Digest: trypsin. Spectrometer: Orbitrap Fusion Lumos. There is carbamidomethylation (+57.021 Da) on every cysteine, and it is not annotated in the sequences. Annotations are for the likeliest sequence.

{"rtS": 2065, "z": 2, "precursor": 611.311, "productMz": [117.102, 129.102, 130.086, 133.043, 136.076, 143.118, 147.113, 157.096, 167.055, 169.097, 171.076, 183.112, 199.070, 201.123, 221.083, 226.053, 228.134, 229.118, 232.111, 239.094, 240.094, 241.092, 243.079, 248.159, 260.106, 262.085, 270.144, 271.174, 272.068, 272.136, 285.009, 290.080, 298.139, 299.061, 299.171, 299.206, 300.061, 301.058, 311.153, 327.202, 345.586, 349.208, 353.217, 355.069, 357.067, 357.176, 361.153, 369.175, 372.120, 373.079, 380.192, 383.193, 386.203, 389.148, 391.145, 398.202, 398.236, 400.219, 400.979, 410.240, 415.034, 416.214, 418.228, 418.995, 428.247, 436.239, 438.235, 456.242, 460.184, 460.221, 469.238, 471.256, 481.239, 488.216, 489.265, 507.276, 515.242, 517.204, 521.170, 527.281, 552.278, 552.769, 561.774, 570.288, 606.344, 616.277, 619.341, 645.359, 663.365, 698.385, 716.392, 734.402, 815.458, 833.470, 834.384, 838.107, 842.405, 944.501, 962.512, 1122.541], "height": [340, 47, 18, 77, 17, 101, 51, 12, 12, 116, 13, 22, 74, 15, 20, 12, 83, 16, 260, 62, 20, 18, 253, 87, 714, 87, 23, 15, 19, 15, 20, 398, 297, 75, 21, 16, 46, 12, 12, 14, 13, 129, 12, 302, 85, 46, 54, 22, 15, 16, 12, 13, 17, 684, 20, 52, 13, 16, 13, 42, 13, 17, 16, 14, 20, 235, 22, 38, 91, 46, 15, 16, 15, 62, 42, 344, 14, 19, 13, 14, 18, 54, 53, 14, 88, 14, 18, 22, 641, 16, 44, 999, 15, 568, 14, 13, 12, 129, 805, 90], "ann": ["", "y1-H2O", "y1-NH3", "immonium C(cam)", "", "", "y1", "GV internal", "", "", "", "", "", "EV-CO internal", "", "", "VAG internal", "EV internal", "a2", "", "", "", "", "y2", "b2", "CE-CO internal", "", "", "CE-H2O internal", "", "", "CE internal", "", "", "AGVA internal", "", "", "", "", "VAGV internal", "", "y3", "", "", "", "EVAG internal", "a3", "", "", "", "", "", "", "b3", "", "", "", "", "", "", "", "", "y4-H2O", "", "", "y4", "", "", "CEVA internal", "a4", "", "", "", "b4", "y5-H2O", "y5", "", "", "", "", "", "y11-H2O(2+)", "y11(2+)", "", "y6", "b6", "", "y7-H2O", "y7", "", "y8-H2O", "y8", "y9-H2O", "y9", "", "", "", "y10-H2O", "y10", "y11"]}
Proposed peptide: VCEVAGVASTTK (99%)
Molecular formula: C50H88N14O19S; Calculated monoisotopic mass: 1220.6071 Da; Backbone bonds with an ion: 11 of 11; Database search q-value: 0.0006; Stretches of unproven order: none